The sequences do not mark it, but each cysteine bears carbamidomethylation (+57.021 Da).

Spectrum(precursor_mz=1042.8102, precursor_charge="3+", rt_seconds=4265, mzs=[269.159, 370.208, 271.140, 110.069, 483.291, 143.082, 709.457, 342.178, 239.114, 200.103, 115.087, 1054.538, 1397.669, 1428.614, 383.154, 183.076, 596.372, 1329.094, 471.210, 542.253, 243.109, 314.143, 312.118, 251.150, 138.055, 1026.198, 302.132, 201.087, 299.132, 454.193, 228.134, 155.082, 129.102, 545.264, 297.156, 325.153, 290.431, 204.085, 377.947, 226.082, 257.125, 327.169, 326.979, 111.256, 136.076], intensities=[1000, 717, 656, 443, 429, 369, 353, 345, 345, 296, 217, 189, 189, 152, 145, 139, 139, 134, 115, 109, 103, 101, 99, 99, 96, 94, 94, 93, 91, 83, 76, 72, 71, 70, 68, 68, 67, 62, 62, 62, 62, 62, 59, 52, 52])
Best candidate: AAQAEANQVEETDDEKDDIDDDIIITHL - good, 90%
Modified residues: none; Formula: C129H204N34O56; Protein match: UNC93-like protein (413134, A0A7M7R9D2); Location: 537-564; Species: Apis mellifera; Neutral mass: 3125.409 Da; Residues the ladder does not order: E5-A6, N7-K16, D17-I19, H27-L28
Explained peaks: {"y2 +HL": 269.159, "y3 +T": 370.208, "y4 +I": 483.291, "y5 +I": 596.372, "y6 +I": 709.457, "y9 +DDD": 1054.538, "y12 +DDI": 1397.669, "b2 +AA": 143.082, "b3 +Q": 271.140, "b4 +A": 342.178, "b6 +EA": 542.253, "y2-H2O": 251.150, "b4-NH3": 325.153, "b5-NH3": 454.193, "a2": 115.087, "internal-AE-H2O": 183.076, "internal-AQ": 200.103, "internal-AE": 201.087, "internal-QV": 228.134, "internal-TH": 239.114, "internal-NQ": 243.109, "internal-ANQ": 314.143, "imm H": 110.069}

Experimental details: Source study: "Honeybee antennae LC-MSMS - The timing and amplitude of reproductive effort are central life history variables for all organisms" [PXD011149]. Sample source (organism): Apis mellifera. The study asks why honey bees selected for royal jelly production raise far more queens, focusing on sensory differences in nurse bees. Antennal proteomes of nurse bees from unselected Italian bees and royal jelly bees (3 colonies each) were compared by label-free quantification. The digestion used trypsin. Recorded on Q Exactive.